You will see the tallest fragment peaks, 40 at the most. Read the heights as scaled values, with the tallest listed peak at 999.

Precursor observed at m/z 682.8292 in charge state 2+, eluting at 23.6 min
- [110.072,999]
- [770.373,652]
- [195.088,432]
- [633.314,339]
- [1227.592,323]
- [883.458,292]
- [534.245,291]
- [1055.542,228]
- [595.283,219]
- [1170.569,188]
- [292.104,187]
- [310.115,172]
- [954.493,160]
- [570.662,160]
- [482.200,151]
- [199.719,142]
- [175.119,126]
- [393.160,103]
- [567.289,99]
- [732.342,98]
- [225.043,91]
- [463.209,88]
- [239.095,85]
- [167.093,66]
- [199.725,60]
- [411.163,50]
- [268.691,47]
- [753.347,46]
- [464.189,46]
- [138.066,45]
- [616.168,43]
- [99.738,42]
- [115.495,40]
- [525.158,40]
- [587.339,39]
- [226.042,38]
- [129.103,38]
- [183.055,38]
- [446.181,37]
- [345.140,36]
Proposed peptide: HGDTALHVAC[+57.0215]QR
ID confidence: almost certain, 99%
Modified residues: carbamidomethylation on C10 | Molecular formula: C55H89N21O18S | Monoisotopic mass: 1363.6415 Da | Error: +1.7 ppm | Share of listed intensity explained: 84% | Bonds covered: 10 of 11 | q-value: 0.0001 | Protein match: NF-kappa-B inhibitor epsilon (NFKBIE, O00221) | Precursor neutral mass: 1363.644 Da | Order not fixed by the main ion series: C10-Q11
Ion assignments: immonium H (110.072), a2 (167.093), y1 (175.119), b2 (195.088), b3-H2O (292.104), b3 (310.115), internal-GDTA (345.140), b4 (411.163), y3-NH3 (446.181), y3 (463.209), b5-H2O (464.189), b5 (482.200), y4 (534.245), a6 (567.289), b6 (595.283), y5 (633.314), b7 (732.342), y6-NH3 (753.347), y6 (770.373), y7 (883.458), y8 (954.493), y9 (1055.542), y10 (1170.569), y11 (1227.592)

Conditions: Sample source (organism): Homo sapiens. The sample: strain: U2OS expressing HA-RelA; material: HA-RelA immunoprecipitate from cell lysate; genotype: stable HA-RelA expression; extract: TiO2 phosphopeptide enrichment; medium: DMEM with 10% fetal bovine serum. Enzymatic digestion was performed using trypsin. Instrument: Q Exactive HF, CID.